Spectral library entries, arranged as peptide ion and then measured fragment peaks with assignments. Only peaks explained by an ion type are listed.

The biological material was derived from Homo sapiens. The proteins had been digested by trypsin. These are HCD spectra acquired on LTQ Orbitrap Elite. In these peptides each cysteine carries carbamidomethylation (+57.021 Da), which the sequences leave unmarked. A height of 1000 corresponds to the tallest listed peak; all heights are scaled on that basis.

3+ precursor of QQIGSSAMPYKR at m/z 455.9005
    112.0876:102 = imm(R-17)
    158.0925:92 = y1-17
    175.1194:1000 = y1
    239.1150:183 = b2-18
    240.0979:332 = b2-17
    257.1234:106 = b2
    258.1453:160 = int IGS
    282.1701:194 = y4^2+
    303.2139:87 = y2
    413.2155:294 = y11^3+
    466.2790:89 = y3
    498.7512:126 = y9^2+
    563.3314:902 = y4
    654.3218:149 = b7-18
    694.3726:138 = y5
Certainty: fairly confident, 90%

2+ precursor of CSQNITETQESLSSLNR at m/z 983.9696
    133.0435:146 = a1
    175.1195:414 = y1
    248.0705:195 = b2
    289.1631:193 = y2
    330.1416:123 = int SQN
    358.1193:243 = b3-18
    376.1291:314 = b3
    462.1810:122 = a4
    473.1462:229 = b4-17
    489.2796:312 = y4
    490.1732:578 = b4
    575.2624:182 = a5
    576.3165:457 = y5
    586.2303:287 = b5-17
    603.2559:518 = b5
    687.2833:133 = b6-17
    689.3945:145 = y6
    776.4347:318 = y7
    815.3381:120 = b7-18
    905.4838:276 = y8
    1033.5396:331 = y9
    1134.5768:579 = y10
    1135.5861:676 = y10 iso1
    1263.6249:376 = y11
    1264.6237:529 = y11 iso1
    1347.6508:170 = y12-17
    1364.6652:1000 = y12
    1477.7324:142 = y13
    1591.7856:150 = y14
Certainty: confident, 99%

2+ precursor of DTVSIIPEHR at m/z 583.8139
    110.0719:136 = imm(H)
    175.1196:584 = y1
    189.0874:267 = a2
    199.0717:214 = b2-18
    217.0823:1000 = b2
    295.1513:104 = y2-17
    312.1806:361 = y2
    375.1889:72 = a4
    385.1723:496 = b4-18
    403.1832:305 = b4
    488.2727:109 = a5
    498.2566:119 = b5-18
    516.2686:85 = b5
    633.3466:103 = y5-18
    651.3583:212 = y5
    746.4307:99 = y6-18
    764.4465:80 = y6
    950.5415:270 = y8
Certainty: fairly confident, 95%